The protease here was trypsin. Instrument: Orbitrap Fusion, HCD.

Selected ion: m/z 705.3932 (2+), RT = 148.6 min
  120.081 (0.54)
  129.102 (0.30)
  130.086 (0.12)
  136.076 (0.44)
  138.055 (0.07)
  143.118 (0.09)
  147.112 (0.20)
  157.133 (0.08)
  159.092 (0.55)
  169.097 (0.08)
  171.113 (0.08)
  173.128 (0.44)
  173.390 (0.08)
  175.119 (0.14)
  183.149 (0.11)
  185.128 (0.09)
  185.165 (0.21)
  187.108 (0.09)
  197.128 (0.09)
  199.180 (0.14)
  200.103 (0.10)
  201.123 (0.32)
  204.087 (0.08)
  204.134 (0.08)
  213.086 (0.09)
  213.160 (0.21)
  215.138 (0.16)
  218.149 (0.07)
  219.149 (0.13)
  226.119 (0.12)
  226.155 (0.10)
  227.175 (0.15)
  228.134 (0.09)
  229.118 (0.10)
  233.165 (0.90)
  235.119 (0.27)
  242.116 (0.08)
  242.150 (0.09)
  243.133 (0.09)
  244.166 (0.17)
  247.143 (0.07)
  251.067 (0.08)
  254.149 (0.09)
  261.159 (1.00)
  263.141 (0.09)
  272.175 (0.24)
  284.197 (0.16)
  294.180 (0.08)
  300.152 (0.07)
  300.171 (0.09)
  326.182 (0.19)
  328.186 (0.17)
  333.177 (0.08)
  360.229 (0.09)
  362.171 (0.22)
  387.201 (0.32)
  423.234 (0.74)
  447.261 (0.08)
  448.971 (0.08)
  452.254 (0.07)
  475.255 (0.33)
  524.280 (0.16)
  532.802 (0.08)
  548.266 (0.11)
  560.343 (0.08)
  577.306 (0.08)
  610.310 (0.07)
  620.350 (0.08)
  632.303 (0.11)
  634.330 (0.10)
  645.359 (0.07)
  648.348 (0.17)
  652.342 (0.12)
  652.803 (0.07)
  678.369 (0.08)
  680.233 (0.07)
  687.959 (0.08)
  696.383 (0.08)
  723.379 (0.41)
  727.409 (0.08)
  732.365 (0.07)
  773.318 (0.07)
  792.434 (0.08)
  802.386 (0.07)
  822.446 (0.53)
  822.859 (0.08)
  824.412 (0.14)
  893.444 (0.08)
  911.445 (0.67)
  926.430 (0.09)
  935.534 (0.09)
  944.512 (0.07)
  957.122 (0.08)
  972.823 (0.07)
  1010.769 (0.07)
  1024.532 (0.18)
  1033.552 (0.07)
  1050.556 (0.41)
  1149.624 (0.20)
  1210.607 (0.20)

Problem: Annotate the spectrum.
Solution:
mz,ion
261.159,b2
233.165,a2
423.234,y4
120.081,immonium F
822.446,y8
1050.556,y10
723.379,y7
475.255,b4
362.171,internal-FVD
1149.624,y11
326.182,y3
328.186,internal-VDI
284.197,internal-IVA
524.280,y5
652.342,y6
634.330,y6-H2O
360.229,b3
935.534,y9
696.383,precursor-H2O++
447.261,a4
171.113,y2-H2O

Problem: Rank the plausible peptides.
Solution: IFVDIVAQTPHIG [very strong, 99%]

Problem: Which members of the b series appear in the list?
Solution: b2, b3 and b4.

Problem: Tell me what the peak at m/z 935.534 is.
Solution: The m/z 935.534 peak is y9, meaning the last 9 residues (IVAQTPHIG), charge 1+.

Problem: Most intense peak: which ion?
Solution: m/z 261.159 represents b2, namely the first 2 residues (IF), charge 1+.

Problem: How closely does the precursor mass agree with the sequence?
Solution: Theoretical m/z = 705.3930, thus error = +0.3 ppm.